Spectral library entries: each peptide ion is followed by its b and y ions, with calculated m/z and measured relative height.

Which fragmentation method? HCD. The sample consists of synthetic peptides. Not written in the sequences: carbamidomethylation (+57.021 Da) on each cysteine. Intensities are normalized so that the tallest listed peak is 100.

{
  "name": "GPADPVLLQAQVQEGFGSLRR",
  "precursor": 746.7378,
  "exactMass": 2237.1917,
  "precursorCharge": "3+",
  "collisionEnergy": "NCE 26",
  "peaks": [[155.081, 11, "b2"], [175.119, 1, "y1"], [226.119, 9, "b3"], [341.146, 31, "b4"], [396.727, 1, "y7(2+)"], [438.198, 1, "b5"], [537.267, 2, "b6"], [574.812, 1, "y10(2+)"], [638.841, 1, "y11(2+)"], [650.351, 3, "b7"], [674.360, 3, "y12(2+)"], [738.389, 9, "y13(2+)"], [763.435, 1, "b8"], [792.448, 1, "y7"], [794.931, 14, "y14(2+)"], [851.473, 15, "y15(2+)"], [891.493, 1, "b9"], [901.008, 7, "y16(2+)"], [949.534, 100, "y17(2+)"], [1007.047, 19, "y18(2+)"], [1042.566, 16, "y19(2+)"]]
}

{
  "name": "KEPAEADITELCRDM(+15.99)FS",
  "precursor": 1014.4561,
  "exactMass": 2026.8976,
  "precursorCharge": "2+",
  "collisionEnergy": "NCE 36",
  "peaks": [[253.118, 19, "y2"], [258.145, 98, "b2"], [426.235, 44, "b4"], [555.277, 38, "b5"], [626.314, 20, "b6"], [671.282, 24, "y5"], [741.341, 41, "b7"], [814.883, 10, "b14(2+)"], [831.312, 42, "y6"], [885.887, 56, "y15(2+)"], [944.396, 63, "y7"], [1073.439, 47, "y8"], [1174.487, 100, "y9"], [1287.571, 38, "y10"], [1402.598, 29, "y11"], [1473.635, 20, "y12"]]
}

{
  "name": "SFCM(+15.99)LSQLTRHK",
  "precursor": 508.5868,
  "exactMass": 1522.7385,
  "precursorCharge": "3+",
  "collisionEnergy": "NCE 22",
  "peaks": [[147.113, 7, "y1"], [235.108, 21, "b2"], [435.251, 4, "y7(2+)"], [491.793, 5, "y8(2+)"], [541.320, 2, "y4"], [565.311, 12, "y9(2+)"], [645.326, 100, "y10(2+)"], [689.324, 3, "b11(2+)"], [718.860, 4, "y11(2+)"]]
}

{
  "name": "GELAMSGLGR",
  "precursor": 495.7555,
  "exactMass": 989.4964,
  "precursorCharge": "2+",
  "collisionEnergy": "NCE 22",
  "peaks": [[175.119, 2, "y1"], [187.071, 35, "b2"], [232.140, 9, "y2"], [300.155, 52, "b3"], [310.663, 4, "y6(2+)"], [345.224, 4, "y3"], [346.181, 1, "y7(2+)"], [371.193, 39, "b4"], [402.246, 32, "y4"], [402.723, 48, "y8(2+)"], [467.245, 1, "y9(2+)"], [489.278, 79, "y5"], [502.233, 16, "b5"], [589.265, 8, "b6"], [620.318, 100, "y6"], [646.286, 2, "b7"], [691.356, 88, "y7"], [759.371, 2, "b8"], [804.440, 32, "y8"]]
}

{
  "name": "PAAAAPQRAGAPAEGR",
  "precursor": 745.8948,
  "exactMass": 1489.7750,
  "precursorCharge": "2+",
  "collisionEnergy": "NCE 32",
  "peaks": [[169.097, 66, "b2"], [175.119, 91, "y1"], [232.140, 100, "y2"], [240.134, 71, "b3"], [311.171, 66, "b4"], [382.208, 41, "b5"], [382.214, 41, "b8(2+)"], [529.273, 17, "y5"], [555.294, 31, "y11(2+)"], [607.320, 9, "b7"], [626.331, 18, "y13(2+)"], [657.331, 15, "y7"], [697.368, 10, "y15(2+)"], [728.369, 37, "y8"], [763.421, 13, "b8"], [962.517, 26, "b11"], [1109.581, 20, "y11"], [1259.649, 50, "b14"], [1316.671, 12, "b15"]]
}